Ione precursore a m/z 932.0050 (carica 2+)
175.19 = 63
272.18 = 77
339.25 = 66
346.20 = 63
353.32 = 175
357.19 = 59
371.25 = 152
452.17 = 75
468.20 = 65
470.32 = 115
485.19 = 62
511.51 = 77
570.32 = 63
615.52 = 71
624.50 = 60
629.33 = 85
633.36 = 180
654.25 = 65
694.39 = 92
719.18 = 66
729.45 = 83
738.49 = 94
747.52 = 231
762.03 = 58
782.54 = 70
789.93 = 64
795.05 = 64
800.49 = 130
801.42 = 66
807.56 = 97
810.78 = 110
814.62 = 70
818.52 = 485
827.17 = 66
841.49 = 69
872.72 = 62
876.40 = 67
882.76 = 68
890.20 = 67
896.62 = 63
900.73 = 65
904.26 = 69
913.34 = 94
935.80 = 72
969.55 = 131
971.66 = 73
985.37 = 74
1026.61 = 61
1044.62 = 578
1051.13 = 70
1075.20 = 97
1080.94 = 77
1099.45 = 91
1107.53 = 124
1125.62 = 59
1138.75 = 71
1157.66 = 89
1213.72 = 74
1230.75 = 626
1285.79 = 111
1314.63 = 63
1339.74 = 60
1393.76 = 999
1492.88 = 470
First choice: ALSVVYWLLANETLDR
Probability correct: 99%
Alternatives: n/a
Modifications: none
Molecular formula: C86H135N21O25
Monoisotopic mass: 1861.9938 Da
Error: +0.9 ppm
Cleavages seen: 7 of 15
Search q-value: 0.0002
Measured neutral mass: 1861.995 Da
Stretches of unproven order: L2-V4, Y6-W7, N11-D15
Peak labels: y(1) = 175.19, y(6) = 747.52, y(7) = 818.52, y(9) = 1044.62, y(11) = 1393.76, y(12) = 1492.88, y(15)^2 = 896.62, b(4) = 371.25, b(5) = 470.32, y(6)-H2O = 729.45, y(7)-H2O = 800.49, y(9)-H2O = 1026.61, b(4)-H2O = 353.32, y(5) or b(6) = 633.36, y(10) or b(11) = 1230.75

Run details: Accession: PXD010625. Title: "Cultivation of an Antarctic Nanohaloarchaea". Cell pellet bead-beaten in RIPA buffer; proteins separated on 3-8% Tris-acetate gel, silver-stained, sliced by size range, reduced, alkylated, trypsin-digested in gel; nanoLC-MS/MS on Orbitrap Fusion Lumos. Experimental condition: run type: fraction series; organism: Candidatus Nanohaloarchaeum antarcticus with Halorubrum lacusprofundi (enrichment co-culture); material: cells (whole cell protein extract); extract: SDS-PAGE gel slice, in-gel trypsin digest; fraction: gel slice 52-95 kDa. Digestion: trypsin. Spectra were acquired on Orbitrap Fusion Lumos. Low-resolution MS/MS; allow 0.5 m/z on fragment masses.